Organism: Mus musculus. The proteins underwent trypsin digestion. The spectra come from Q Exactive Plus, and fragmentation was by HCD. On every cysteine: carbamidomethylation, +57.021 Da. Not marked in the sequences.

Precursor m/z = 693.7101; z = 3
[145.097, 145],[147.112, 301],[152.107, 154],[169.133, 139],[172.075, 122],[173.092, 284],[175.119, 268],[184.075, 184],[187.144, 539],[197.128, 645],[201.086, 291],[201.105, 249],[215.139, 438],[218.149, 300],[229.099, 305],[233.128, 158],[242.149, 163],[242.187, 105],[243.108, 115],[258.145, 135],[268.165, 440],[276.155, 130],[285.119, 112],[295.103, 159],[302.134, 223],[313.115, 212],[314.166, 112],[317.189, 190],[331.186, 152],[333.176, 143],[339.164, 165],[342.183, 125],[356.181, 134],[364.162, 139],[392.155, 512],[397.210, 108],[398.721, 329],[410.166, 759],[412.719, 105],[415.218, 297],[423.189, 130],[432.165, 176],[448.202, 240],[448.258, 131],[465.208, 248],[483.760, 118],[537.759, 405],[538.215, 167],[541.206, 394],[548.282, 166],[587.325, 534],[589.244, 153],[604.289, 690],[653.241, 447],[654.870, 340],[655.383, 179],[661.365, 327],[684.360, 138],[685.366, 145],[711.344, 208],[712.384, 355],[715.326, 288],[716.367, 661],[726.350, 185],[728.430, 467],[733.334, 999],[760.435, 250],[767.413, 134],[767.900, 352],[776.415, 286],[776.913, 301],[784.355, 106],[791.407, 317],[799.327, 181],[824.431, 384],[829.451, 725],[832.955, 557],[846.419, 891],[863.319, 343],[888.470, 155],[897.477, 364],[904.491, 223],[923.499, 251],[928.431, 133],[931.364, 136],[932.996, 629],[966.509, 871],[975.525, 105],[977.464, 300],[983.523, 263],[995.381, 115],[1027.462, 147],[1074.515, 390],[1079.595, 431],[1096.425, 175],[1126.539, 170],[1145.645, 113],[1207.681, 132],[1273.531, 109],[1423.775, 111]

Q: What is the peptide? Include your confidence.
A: LTAELQDTKLHLEGQQVR
ID confidence: 99%

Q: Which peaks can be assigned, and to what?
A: y1 = 175.119, a2 = 187.144, b2-H2O = 197.128, b2 = 215.139, b3-H2O = 268.165, int(TAE) = 302.134, b4-H2O = 397.210, b4 = 415.218, y8++ = 483.760, y5 = 587.325, y11++ = 654.870, y12++ = 712.384, y6 = 716.367, y13-H2O++ = 767.413, y13-NH3++ = 767.900, y13++ = 776.415, y13++ isotope = 776.913, y7 = 829.451, y14++ = 832.955, y15-H2O++ = 888.470, y15++ = 897.477, y16++ = 932.996, y8 = 966.509, y17++ = 983.523, y9 = 1079.595, y10 = 1207.681, y12 = 1423.775

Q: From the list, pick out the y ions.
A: y1, y5, y6, y7, y8, y9, y10, y11, y12, y13, y14, y15, y16 and y17.